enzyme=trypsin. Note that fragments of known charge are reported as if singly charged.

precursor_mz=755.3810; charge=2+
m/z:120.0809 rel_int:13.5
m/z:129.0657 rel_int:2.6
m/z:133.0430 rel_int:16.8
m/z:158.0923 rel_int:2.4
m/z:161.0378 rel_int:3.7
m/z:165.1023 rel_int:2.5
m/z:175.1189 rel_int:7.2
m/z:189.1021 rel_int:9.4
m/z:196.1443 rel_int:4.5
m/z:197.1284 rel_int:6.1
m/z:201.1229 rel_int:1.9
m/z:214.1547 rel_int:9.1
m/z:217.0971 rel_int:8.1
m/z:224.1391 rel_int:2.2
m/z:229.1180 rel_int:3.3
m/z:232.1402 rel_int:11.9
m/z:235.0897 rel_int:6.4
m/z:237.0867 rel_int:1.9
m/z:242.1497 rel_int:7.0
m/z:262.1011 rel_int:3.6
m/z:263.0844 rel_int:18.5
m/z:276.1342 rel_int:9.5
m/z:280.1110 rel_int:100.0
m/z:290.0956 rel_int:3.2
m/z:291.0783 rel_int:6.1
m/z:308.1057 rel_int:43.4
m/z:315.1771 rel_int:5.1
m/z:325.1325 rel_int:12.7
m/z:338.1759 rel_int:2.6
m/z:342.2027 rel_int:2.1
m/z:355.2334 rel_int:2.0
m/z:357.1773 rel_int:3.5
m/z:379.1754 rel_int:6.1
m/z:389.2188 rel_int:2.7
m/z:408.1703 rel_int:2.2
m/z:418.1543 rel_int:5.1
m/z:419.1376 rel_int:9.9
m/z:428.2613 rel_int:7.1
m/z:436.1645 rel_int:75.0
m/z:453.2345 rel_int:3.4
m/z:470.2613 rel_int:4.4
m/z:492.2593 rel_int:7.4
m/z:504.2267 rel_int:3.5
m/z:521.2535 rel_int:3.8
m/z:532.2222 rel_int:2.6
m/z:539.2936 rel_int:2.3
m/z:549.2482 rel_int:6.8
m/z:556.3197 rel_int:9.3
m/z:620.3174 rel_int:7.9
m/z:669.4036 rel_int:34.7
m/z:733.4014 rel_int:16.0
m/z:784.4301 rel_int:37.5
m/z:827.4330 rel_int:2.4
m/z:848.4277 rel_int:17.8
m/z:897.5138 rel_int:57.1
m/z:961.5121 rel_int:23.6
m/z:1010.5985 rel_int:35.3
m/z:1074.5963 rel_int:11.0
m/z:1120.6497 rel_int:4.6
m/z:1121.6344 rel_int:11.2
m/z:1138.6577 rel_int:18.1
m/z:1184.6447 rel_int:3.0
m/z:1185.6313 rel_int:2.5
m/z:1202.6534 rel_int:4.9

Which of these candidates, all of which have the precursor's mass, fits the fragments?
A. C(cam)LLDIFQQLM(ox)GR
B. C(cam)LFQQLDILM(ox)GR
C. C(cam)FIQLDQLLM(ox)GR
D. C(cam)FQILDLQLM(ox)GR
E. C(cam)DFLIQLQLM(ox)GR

Candidate D. Matches among the b and y ions: 5 for A, 6 for B, 10 for C, 13 for D and 6 for E.

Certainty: 0.99
Peak identities:
* 175.1189 = y1
* 232.1402 = y2
* 379.1754 = y3
* 492.2593 = y4
* 620.3174 = y5
* 733.4014 = y6
* 848.4277 = y7
* 961.5121 = y8
* 1074.5963 = y9
* 1202.6534 = y10
* 308.1057 = b2
* 436.1645 = b3
* 549.2482 = b4
* 158.0923 = y1-NH3
* 315.1771 = y3-CH4SO
* 428.2613 = y4-CH4SO
* 556.3197 = y5-CH4SO
* 669.4036 = y6-CH4SO
* 784.4301 = y7-CH4SO
* 897.5138 = y8-CH4SO
* 1010.5985 = y9-CH4SO
* 1138.6577 = y10-CH4SO
* 1184.6447 = y10-H2O
* 1185.6313 = y10-NH3
* 290.0956 = b2-H2O
* 418.1543 = b3-H2O
* 419.1376 = b3-NH3
* 532.2222 = b4-NH3
* 133.0430 = a1
* 280.1110 = a2
* 408.1703 = a3
* 521.2535 = a4
* 201.1229 = LD-CO internal
* 214.1547 = QI-CO internal
* 229.1180 = LD internal
* 242.1497 = QI internal
* 276.1342 = FQ internal
* 342.2027 = ILD internal
* 355.2334 = QIL internal
* 357.1773 = DLQ internal
* 389.2188 = FQI internal
* 470.2613 = QILD internal
* 120.0809 = immonium F